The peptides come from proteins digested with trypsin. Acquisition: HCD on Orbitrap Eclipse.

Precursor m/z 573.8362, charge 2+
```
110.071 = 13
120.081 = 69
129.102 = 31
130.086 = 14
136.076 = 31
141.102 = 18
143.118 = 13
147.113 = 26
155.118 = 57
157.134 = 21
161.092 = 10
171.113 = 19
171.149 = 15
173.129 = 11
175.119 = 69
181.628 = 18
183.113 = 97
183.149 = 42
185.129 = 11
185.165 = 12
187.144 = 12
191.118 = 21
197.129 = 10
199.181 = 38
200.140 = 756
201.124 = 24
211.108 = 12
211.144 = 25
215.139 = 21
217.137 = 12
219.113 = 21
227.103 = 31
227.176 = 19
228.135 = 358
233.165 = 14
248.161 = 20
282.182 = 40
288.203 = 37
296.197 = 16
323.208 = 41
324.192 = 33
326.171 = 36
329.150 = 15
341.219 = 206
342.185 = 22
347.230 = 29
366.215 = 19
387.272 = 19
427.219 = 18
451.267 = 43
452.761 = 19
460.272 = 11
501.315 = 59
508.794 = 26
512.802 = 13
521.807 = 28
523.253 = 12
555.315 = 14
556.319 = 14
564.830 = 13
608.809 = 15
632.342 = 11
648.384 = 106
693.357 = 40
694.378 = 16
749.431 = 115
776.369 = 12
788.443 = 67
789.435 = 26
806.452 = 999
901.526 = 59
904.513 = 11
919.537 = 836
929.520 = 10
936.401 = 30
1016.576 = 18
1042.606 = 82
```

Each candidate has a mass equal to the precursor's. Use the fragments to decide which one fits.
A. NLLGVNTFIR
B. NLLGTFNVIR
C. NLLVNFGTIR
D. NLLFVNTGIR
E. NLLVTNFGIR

B (NLLGTFNVIR).

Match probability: 99%
Interpreted peaks: 120.08 [immonium F], 143.12 [int. LG-CO], 171.11 [int. LG], 175.12 [y1], 199.18 [int. LL-CO], 200.14 [a2], 211.11 [b2-NH3], 227.18 [int. LL], 228.14 [b2], 288.20 [y2], 323.21 [b3-H2O], 324.19 [b3-NH3], 341.22 [b3], 366.22 [y6-H2O^2+], 387.27 [y3], 451.27 [y8-H2O^2+], 460.27 [y8^2+], 501.32 [y4], 564.83 [precursor-H2O^2+], 648.38 [y5], 749.43 [y6], 788.44 [y7-H2O], 806.45 [y7], 901.53 [y8-H2O], 919.54 [y8]